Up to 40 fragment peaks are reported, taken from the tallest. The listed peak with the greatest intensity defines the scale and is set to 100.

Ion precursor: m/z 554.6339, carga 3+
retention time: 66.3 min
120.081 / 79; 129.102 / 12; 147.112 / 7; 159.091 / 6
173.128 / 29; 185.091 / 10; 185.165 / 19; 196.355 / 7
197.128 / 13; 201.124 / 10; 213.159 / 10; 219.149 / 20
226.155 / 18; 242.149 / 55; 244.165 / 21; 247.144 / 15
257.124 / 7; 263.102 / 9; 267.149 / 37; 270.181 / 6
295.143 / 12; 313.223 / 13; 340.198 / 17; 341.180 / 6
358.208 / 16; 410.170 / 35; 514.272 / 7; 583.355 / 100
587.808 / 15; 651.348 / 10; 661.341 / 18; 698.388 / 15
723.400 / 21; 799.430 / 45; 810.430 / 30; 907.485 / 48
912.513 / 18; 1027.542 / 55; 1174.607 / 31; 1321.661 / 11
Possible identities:
#1 AGLVFFDLTDPKNPK	99%
Formula: C78H120N18O22
Theoretical neutral mass: 1660.8825 Da
Precursor mass error: -1.6 ppm
Organism: Sordaria macrospora
Order not fixed by the main ion series: A1-L3, P11-K12
Assigned peaks: y5 = 583.355, immonium F = 120.081, b3 = 242.149, y9 = 1027.542, y7 = 799.430, int FF-CO = 267.149, int FFD = 410.170, y10 = 1174.607, y2 = 244.165, int VF-CO = 219.149, int LV-CO = 185.165, y2-H2O = 226.155, y11^2+ = 661.341, y8 = 912.513, y3-H2O = 340.198, y3 = 358.208, y6 = 698.388, y10^2+ = 587.808, int VF = 247.144, y1-H2O = 129.102, int FF = 295.143, int LV = 213.159, int FD = 263.102, y1 = 147.112, y9^2+ = 514.272, y3-NH3 = 341.180, int GLV = 270.181

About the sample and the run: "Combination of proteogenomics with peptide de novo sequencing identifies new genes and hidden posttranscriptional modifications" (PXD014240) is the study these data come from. The biological material was derived from Sordaria macrospora. Conditions of this sample: strain: R19027 (wild type); genotype: wild type; genome: PRJNA391581; material: mycelium; time: 7 days; medium: BMM liquid medium; method: trypsin digestion, pH 8. The digest was prepared with trypsin.